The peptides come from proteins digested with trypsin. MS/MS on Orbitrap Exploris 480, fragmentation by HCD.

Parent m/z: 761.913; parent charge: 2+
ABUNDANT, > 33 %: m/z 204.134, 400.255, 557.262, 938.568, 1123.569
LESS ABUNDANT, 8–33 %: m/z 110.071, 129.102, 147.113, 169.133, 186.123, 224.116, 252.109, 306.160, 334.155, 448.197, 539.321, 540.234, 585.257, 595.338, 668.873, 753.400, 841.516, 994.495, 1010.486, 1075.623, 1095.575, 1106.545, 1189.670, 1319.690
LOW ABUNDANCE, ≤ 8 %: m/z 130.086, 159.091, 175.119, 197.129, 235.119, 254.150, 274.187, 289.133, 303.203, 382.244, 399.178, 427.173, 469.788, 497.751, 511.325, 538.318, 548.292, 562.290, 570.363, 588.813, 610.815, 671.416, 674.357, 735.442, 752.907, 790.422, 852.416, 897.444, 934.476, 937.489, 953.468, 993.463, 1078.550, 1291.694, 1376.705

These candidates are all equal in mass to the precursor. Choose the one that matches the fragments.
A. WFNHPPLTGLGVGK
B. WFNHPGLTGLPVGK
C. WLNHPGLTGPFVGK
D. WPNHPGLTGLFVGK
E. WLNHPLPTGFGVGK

The answer is B. How many b and y ions match? 17 for A, 24 for B, 7 for C, 7 for D and 7 for E.

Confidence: confident, 99%
Peak identities:
ion	m/z
y1	147.113
y2	204.134
y3	303.203
y4	400.255
y6	570.363
y9	841.516
y10	938.568
y10^2	469.788
y11	1075.623
y11^2	538.318
y12	1189.670
y12^2	595.338
y13^2	668.873
b2	334.155
b3	448.197
b4	585.257
b7	852.416
b8	953.468
b9	1010.486
b10	1123.569
b10^2	562.290
b11^2	610.815
b12	1319.690
b13	1376.705
y1-18	129.102
y1-17	130.086
y2-18	186.123
y4-18	382.244
b9-17	993.463
b10-17	1106.545
a2	306.160
a4	557.262
a10	1095.575
a12	1291.694
p-18^2	752.907
p-17^2	753.400
int. PV-28	169.133
int. PV	197.129
int. NH-28	224.116
int. HP	235.119
int. NH	252.109
int. PVG	254.150
int. FNH	399.178
int. PGLTGL	539.321
H immonium	110.071
W immonium	159.091